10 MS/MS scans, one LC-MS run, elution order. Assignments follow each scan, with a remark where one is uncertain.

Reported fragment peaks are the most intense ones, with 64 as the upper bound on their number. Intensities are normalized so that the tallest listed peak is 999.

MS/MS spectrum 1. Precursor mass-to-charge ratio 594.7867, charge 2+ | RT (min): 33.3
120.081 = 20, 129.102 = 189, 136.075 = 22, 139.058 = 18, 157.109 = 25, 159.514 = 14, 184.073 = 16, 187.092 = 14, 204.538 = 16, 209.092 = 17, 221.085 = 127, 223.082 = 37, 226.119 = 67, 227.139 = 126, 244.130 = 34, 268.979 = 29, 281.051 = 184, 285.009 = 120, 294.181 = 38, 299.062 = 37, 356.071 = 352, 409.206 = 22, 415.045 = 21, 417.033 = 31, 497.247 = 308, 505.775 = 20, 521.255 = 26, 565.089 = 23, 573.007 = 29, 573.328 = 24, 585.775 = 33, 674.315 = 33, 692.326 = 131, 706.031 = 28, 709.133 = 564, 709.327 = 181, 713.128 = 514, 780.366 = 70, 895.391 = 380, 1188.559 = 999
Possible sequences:
- RQPDPDADKF, probability 0.90
Modifications: none | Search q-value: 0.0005 | Residues the ladder does not order: R1-D4, P5-D6, K9-F10
Peak assignments:
immonium F	120.081
y2	294.181
y3	409.206
b4	497.247
y6-H2O	674.315
y6	692.326
b6	709.327
b7	780.366
b8	895.391
precursor	1188.559

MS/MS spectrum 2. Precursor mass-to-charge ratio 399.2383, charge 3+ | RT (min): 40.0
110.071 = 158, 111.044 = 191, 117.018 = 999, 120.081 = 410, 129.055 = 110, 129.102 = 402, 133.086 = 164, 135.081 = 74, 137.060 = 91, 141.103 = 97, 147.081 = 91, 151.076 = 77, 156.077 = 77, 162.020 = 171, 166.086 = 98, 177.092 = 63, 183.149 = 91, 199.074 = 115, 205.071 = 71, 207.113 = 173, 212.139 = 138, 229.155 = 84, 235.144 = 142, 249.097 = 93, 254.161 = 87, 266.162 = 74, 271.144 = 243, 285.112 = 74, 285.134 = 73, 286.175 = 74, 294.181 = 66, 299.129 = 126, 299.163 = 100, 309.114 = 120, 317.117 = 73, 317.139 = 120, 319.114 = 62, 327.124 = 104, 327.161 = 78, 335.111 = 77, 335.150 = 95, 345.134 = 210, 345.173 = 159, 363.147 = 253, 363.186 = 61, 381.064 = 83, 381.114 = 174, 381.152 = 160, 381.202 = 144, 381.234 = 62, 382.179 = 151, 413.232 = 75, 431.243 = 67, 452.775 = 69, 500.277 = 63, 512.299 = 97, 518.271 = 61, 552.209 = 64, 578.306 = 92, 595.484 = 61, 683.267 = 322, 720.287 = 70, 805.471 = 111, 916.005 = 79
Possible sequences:
- KYVKVFHKF, probability 0.90
Modifications: none | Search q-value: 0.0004 | Residues the ladder does not order: K1-Y2, K4-V5
Peak assignments:
immonium H	110.071
immonium F	120.081
y1	166.086
y2	294.181
y3-H2O	413.232
y3	431.243
y7++	452.775
y4	578.306
y6	805.471

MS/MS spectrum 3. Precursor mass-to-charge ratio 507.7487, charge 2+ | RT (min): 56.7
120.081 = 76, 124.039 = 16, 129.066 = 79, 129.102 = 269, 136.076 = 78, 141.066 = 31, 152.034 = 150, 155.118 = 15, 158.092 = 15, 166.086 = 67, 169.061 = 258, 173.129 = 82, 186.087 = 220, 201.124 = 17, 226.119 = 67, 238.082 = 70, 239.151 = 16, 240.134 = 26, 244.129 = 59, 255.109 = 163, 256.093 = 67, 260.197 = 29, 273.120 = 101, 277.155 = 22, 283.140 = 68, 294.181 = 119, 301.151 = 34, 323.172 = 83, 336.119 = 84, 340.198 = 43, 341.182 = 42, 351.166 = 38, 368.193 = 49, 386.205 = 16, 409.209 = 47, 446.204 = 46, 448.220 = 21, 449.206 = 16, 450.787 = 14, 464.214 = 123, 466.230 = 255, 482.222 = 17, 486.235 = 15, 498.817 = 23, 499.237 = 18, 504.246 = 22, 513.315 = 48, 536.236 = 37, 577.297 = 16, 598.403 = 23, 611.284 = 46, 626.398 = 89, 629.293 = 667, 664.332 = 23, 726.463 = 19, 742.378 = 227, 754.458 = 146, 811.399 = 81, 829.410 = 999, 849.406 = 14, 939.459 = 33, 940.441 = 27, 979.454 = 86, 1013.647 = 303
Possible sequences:
- GQSIYGDKF, probability 0.99
Modifications: none | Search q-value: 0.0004 | Residues the ladder does not order: G1-Q2
Peak assignments:
immonium F	120.081
immonium Y	136.076
a2	158.092
y1	166.086
b2-NH3	169.061
int SI-CO	173.129
b2	186.087
int SI	201.124
int DK	244.129
b3-H2O	255.109
b3-NH3	256.093
b3	273.120
y2-NH3	277.155
y2	294.181
int GDK	301.151
int YGD	336.119
b4-H2O	368.193
b4	386.205
y3	409.209
y4-H2O	448.220
y4-NH3	449.206
int YGDK	464.214
y4	466.230
precursor-NH3++	499.237
y5-H2O	611.284
y5	629.293
y6	742.378
y7-H2O	811.399
y7	829.410
b8	849.406
y8-H2O	939.459
y8-NH3	940.441

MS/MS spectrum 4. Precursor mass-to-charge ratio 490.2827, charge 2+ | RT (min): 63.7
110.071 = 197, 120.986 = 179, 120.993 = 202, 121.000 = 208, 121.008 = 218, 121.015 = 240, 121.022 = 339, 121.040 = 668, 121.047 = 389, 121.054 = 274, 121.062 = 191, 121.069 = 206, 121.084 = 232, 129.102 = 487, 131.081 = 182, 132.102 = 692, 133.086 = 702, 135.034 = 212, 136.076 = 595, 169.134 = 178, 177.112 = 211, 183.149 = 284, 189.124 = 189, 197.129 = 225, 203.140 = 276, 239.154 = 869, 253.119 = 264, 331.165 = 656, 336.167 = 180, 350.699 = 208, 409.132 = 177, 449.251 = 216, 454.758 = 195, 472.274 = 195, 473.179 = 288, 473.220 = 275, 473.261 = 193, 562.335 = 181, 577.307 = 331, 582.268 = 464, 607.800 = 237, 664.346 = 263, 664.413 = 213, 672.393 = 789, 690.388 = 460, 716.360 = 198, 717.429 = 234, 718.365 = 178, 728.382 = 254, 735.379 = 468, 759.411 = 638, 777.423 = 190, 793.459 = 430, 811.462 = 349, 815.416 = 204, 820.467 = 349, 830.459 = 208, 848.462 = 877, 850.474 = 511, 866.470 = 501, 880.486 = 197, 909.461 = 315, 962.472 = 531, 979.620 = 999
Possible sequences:
- LPTHLQSAL, probability 0.99
Modifications: none | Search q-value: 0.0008 | Residues the ladder does not order: P2-H4
Peak assignments:
immonium H	110.071
y1	132.102
a2	183.149
y2	203.140
int PTH	336.167
b4	449.251
b5	562.335
int PTHLQ	577.307
int PTHLQS	664.346
b6	690.388
b7-H2O	759.411
b7	777.423
a8	820.467
b8-H2O	830.459
b8	848.462
y8	866.470

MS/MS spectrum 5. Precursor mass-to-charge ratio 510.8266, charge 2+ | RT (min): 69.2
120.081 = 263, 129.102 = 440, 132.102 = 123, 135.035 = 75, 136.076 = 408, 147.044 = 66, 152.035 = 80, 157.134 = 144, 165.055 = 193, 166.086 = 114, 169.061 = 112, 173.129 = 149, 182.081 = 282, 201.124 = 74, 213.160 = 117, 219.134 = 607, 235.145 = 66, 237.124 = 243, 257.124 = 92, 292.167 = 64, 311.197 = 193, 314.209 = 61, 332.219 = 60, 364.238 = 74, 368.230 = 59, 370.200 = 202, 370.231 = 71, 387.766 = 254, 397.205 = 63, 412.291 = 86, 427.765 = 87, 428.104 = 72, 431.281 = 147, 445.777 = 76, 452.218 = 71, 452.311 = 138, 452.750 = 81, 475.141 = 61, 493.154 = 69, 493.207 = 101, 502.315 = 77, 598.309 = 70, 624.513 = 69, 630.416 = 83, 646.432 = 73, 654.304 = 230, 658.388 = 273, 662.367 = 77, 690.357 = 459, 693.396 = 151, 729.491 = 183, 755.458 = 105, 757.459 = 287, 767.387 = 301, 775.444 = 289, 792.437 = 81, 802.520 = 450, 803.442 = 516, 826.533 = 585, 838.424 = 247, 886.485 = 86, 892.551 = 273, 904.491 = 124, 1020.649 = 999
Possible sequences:
- KYVKGLISI, probability 0.99
Modifications: none | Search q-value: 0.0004 | Residues the ladder does not order: K4-L6
Peak assignments:
y1	132.102
immonium Y	136.076
y2-H2O	201.124
y2	219.134
b2	292.167
y3-H2O	314.209
y3	332.219
int KGLI	412.291
y6	630.416
y7	729.491
b7	802.520
y8	892.551
precursor	1020.649

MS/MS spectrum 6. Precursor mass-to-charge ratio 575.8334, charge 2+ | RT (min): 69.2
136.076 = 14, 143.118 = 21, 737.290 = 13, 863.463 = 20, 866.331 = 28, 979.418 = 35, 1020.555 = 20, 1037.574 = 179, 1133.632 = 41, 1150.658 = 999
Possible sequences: no confident match

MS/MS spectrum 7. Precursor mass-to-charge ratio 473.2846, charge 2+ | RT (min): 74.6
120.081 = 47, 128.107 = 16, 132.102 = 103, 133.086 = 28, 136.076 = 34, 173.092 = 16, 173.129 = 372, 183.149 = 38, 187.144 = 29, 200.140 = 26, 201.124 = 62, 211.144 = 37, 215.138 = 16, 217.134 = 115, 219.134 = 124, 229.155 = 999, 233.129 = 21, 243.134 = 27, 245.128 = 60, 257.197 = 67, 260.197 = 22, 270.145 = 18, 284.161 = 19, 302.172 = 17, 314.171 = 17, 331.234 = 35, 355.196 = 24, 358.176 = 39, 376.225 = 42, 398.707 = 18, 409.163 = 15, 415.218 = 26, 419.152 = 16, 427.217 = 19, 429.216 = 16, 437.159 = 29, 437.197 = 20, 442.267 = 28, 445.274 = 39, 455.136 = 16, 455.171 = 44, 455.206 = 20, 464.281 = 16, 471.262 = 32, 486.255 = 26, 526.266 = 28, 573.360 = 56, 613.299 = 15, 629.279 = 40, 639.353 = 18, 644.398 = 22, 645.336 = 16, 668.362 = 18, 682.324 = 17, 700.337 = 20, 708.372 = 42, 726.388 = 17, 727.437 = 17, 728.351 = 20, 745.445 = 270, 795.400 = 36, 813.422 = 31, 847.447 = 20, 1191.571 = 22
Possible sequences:
- SITALEAKI, probability 0.99
Modifications: none | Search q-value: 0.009 | Residues the ladder does not order: S1-I2, L5-E6
Peak assignments:
y1	132.102
a2	173.129
b2	201.124
y2	260.197
b3-H2O	284.161
b3	302.172
int ALE	314.171
y3	331.234
b4-H2O	355.196
int TALE	415.218
y4-H2O	442.267
precursor-H2O++	464.281
y5	573.360
y6	644.398
b7-H2O	668.362
y7-H2O	727.437
y7	745.445

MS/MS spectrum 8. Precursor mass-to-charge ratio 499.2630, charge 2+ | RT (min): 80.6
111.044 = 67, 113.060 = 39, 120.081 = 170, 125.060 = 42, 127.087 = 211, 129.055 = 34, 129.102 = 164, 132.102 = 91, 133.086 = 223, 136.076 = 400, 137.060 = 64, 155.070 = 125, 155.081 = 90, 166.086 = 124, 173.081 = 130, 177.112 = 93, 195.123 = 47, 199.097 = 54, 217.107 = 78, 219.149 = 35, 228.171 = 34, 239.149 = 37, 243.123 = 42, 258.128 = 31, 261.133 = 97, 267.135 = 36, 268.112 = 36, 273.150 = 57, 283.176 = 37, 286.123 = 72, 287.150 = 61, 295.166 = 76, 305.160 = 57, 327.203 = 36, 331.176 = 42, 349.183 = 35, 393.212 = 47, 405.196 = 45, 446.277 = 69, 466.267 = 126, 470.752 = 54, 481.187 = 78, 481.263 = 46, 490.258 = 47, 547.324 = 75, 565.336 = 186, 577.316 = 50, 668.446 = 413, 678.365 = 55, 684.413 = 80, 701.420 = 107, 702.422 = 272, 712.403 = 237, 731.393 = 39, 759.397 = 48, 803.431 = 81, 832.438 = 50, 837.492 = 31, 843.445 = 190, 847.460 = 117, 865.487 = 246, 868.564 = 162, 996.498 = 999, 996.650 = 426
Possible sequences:
- GPMFVKATF, probability 0.99
Modifications: none | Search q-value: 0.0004 | Residues the ladder does not order: K6-A7
Peak assignments:
immonium F	120.081
a2	127.087
b2	155.081
y1	166.086
a3	258.128
y2	267.135
b3-H2O	268.112
b3	286.123
int FVKA	446.277
y4	466.267
y8++	470.752
precursor-H2O++	490.258
y5-H2O	547.324
y5	565.336
y6	712.403
b7	731.393
b8	832.438
y7	843.445

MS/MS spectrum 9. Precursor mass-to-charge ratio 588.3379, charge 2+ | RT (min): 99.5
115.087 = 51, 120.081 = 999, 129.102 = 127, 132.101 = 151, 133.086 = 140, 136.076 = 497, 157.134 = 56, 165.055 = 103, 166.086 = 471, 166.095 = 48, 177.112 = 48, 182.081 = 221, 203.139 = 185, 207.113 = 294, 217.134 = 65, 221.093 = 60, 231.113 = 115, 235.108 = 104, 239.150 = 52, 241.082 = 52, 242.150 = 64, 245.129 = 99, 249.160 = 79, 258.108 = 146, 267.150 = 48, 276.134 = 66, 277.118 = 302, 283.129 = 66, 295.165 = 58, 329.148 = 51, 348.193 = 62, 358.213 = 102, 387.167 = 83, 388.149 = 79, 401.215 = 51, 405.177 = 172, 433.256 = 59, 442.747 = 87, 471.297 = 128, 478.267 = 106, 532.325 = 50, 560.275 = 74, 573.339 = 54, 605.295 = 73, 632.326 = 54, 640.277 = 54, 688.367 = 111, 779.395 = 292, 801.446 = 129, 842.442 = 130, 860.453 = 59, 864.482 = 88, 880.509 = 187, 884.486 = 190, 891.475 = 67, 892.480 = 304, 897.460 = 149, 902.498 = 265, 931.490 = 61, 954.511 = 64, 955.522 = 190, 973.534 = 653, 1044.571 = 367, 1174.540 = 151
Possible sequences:
- KPYALDLTAAL, probability 0.99
Modifications: none | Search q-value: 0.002 | Residues the ladder does not order: K1-L5
Peak assignments:
y1	132.101
immonium Y	136.076
y2	203.139
int YAL	348.193
b8-H2O++	442.747
b9-H2O++	478.267
int PYALD	560.275
b5	573.339
b6	688.367
b7	801.446
b8-H2O	884.486
b8	902.498
b9-H2O	955.522
b9	973.534
b10	1044.571

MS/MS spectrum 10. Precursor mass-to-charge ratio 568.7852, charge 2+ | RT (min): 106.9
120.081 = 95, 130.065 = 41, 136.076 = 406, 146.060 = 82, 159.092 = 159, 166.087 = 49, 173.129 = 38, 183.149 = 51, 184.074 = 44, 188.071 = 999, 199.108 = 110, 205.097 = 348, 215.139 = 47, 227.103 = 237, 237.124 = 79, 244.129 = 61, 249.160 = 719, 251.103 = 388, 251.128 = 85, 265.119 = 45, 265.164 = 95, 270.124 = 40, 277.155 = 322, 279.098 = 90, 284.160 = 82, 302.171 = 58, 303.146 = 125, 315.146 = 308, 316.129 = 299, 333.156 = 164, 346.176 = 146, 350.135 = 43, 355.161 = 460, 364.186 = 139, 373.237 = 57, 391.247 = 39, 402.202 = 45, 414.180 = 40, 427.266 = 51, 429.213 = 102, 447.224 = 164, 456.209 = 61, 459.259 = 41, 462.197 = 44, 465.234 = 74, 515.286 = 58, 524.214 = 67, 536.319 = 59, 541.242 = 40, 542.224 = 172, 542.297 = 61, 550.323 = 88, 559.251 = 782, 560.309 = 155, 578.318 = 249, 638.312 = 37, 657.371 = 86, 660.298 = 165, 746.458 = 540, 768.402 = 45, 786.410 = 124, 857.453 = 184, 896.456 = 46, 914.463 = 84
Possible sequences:
- YLSLTPEQW, probability 0.99
Modifications: none | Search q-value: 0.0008 | Residues the ladder does not order: Y1-L2
Peak assignments:
immonium Y	136.076
immonium W	159.092
int TP	199.108
y1	205.097
int LT	215.139
int PE	227.103
a2	249.160
b2	277.155
int SLT-H2O	284.160
int SLT	302.171
y2-H2O	315.146
y2-NH3	316.129
y2	333.156
b3-H2O	346.176
int PEQ	355.161
b3	364.186
int TPEQ	456.209
b4-H2O	459.259
y3	462.197
y4-H2O	541.242
y4-NH3	542.224
a5	550.323
y4	559.251
b5-H2O	560.309
b5	578.318
y5	660.298
b7-H2O	786.410
b8-H2O	914.463

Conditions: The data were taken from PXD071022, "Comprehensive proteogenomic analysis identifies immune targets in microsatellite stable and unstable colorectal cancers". Sample species: Homo sapiens. Digestion: none; peptides measured without protease treatment. Instrument: Orbitrap Ascend.